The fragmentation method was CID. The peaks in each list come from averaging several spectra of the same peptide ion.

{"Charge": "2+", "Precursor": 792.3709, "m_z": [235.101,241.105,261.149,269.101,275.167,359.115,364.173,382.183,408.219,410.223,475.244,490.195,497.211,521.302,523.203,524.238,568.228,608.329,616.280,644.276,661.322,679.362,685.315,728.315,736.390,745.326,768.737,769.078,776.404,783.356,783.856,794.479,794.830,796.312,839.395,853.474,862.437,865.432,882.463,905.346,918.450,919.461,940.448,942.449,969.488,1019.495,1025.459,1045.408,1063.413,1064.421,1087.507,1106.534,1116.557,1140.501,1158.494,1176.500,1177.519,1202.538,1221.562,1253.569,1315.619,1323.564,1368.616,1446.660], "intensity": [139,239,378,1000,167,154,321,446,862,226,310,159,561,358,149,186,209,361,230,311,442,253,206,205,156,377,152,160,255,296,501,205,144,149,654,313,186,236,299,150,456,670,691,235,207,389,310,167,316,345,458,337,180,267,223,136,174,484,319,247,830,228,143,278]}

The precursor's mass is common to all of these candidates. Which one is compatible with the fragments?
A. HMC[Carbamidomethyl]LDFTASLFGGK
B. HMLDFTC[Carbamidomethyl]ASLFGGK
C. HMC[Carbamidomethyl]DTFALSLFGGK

Chosen: B (HMLDFTC[Carbamidomethyl]ASLFGGK). How many b and y ions does each candidate match? 12 for A, 20 for B and 10 for C.

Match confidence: secure
Ion assignments: 241.105: a2+, 261.149: y3+, 269.101: b2+, 364.173: b3-H2O+, 382.183: b3+, 408.219: y4+, 497.211: b4+, 521.302: y5+, 523.203: b9-H2O++, 608.329: y6+, 616.280: a5+, 644.276: b5+, 679.362: y7+, 745.326: b6+, 783.356: precursor-H2O++, 783.856: precursor-NH3++, 839.395: y8+, 905.346: b7+, 940.448: y9+, 1045.408: b9-H2O+, 1063.413: b9+, 1064.421: b9+ 13C, 1087.507: y10+, 1158.494: b10-H2O+, 1176.500: b10+, 1177.519: b10+ 13C, 1202.538: y11+, 1315.619: y12+, 1323.564: b11+, 1446.660: y13+